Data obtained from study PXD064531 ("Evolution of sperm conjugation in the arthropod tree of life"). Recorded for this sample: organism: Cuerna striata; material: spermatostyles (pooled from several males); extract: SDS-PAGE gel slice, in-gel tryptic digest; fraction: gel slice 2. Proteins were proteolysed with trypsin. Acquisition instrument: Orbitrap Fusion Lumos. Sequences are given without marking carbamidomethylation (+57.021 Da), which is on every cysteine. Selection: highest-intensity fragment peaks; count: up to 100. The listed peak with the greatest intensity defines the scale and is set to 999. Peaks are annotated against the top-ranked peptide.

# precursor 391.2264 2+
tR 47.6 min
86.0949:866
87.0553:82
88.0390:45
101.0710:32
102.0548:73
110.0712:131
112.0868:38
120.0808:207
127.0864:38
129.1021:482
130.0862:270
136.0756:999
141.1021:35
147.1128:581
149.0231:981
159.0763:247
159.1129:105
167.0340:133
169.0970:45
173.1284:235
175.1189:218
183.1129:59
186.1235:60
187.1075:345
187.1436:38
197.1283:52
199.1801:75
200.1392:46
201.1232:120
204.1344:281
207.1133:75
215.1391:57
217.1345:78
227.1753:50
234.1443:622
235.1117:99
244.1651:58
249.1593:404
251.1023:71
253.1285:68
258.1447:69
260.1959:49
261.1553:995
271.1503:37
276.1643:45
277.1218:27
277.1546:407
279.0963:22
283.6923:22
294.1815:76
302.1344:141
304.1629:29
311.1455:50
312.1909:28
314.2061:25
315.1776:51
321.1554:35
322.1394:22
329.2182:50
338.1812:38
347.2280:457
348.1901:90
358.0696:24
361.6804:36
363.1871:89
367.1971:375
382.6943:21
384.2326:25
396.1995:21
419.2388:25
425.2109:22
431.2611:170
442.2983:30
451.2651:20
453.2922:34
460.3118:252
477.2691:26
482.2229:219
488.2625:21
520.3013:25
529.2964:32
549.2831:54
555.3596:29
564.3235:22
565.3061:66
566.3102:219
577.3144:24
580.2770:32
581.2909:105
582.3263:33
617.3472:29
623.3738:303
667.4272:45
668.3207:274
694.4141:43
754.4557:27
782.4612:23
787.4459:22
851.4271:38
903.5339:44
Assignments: y1 +K = 147.11, y2 +S = 234.14, y3 +L = 347.23, y4 +L = 460.31, y5 +Y = 623.37, y5(2+) = 312.19, y6 +A = 694.41, b2 +SA = 159.08, b3 +Y = 322.14, y1-H2O = 129.10, y1-NH3 = 130.09, y3-H2O = 329.22, y4-H2O = 442.30, int. LLS = 314.21, int. AYL = 348.19, int. YLLS = 477.27, Imm-L/I = 86.09, Imm-Y = 136.08
Potential peptides:
1. SAYLLSK (0.99)
Formula: C36H60N8O11
Monoisotopic mass: 780.4382 Da
Explained intensity: 38%
Bond coverage: 6 of 6
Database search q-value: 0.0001
Order not fixed by the main ion series: none